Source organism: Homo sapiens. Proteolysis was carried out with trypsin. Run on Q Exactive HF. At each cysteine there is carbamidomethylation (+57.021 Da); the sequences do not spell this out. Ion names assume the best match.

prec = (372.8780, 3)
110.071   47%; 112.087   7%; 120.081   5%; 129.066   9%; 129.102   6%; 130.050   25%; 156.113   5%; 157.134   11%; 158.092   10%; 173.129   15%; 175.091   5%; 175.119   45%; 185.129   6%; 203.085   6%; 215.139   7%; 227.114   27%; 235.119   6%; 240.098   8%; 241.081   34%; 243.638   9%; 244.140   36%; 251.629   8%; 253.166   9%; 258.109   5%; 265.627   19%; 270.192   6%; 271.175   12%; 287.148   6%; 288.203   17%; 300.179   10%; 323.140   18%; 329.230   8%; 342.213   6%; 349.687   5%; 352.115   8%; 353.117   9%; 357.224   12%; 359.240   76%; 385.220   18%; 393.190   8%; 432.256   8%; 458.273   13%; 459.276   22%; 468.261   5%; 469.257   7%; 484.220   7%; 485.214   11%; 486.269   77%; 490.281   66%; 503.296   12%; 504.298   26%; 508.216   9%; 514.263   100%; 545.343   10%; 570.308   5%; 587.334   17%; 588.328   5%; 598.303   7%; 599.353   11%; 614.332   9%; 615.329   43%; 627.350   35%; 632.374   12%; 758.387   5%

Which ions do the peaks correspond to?
y1 +R: 175.12
y2 +L: 288.20
y3 +A: 359.24
y4 +M: 490.28
b2 +LR: 270.19
b3 +D: 385.22
b4 +E: 514.26
b5 +I: 627.35
b6 +M: 758.39
y1-17: 158.09
y2-17: 271.18
y3-17: 342.21
b2-17: 253.17
a3: 357.22
a4: 486.27
a5: 599.35
Imm-R-17: 112.09

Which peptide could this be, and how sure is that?
LRDEIMALR, 99%

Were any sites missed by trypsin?
1 skipped, after R2.